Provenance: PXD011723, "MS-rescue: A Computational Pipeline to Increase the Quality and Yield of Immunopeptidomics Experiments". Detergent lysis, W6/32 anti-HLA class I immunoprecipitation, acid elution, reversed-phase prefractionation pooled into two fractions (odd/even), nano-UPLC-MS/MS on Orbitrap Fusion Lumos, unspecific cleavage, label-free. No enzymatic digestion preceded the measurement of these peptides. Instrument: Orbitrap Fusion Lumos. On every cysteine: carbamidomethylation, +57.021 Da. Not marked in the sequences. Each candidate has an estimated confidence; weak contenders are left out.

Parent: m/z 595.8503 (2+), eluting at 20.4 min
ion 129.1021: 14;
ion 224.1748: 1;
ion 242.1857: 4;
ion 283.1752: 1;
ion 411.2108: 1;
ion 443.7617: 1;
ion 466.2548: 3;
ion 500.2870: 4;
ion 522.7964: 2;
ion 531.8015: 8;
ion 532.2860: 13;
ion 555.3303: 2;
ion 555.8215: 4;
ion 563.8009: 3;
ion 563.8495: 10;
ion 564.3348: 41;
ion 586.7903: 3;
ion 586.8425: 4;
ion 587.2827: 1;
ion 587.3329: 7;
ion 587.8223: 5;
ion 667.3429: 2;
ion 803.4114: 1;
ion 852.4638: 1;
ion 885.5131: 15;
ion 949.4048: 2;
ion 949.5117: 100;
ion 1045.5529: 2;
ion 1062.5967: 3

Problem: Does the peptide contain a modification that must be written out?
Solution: Yes. To report: oxidation on M10.

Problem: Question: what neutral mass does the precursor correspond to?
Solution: Computed: 1189.686 Da. Method: (m/z − 1.00728) × 2.

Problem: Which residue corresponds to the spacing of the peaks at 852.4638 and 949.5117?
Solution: Gap: 97.0479 | Match: proline (P) | Residue mass: 97.0528

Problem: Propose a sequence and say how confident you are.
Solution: KLPGKGKSTM[+15.9949]K
Confidence: confident

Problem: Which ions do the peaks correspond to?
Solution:
- 667.3429: y6
- 852.4638: y8 +GK
- 949.5117: y9 +P
- 1062.5967: y10 +L
- 531.8015: y10²⁺
- 242.1857: b2 +KL
- 522.7964: b10²⁺
- 129.1021: y1-H2O
- 885.5131: y9-CH4SO
- 466.2548: y9-H2O²⁺
- 224.1748: b2-H2O
- 563.8495: prec-CH4SO²⁺
- 586.8425: prec-H2O²⁺
- 587.3329: prec-NH3²⁺
- 283.1752: int PGK

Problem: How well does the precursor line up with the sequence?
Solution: Theory gives m/z 595.8499; the error is then +0.6 ppm.

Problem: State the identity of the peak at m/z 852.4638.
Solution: The peak at m/z 852.4638 belongs to y8, i.e. the last 8 residues (GKGKSTMK), charge 1+.